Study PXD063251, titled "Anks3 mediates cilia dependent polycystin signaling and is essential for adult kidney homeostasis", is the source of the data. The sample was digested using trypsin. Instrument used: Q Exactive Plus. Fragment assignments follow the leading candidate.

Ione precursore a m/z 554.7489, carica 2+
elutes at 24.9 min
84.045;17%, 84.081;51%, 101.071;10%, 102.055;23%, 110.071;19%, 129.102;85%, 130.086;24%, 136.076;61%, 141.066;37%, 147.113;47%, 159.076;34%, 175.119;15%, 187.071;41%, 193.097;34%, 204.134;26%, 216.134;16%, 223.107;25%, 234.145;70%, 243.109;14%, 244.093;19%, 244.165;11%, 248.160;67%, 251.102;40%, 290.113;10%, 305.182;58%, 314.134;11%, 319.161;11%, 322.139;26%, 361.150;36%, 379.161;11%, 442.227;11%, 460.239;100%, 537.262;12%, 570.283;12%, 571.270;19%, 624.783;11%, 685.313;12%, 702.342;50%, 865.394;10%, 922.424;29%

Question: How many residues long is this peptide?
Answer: 10 amino acid residues.

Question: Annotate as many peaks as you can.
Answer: y1+ +K (147.113) | y2+ +T (248.160) | y4+ +PD (460.239) | y6+ +NQ (702.342) | y8+ +GY (922.424) | b2+ +AD (187.071) | b3+ +G (244.093) | y1-H2O+ (129.102) | y1-NH3+ (130.086) | y4-H2O+ (442.227) | y5-H2O+ (570.283) | y5-NH3+ (571.270) | y6-NH3+ (685.313) | a2+ (159.076) | int NQ (243.109) | int PDT (314.134) | Imm-Q-NH3 (84.045) | Imm-K-NH3 (84.081) | Imm-Q (101.071) | Imm-Y (136.076)

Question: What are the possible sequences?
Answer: ADGYNQPDTK
Confidence: almost certain, 99%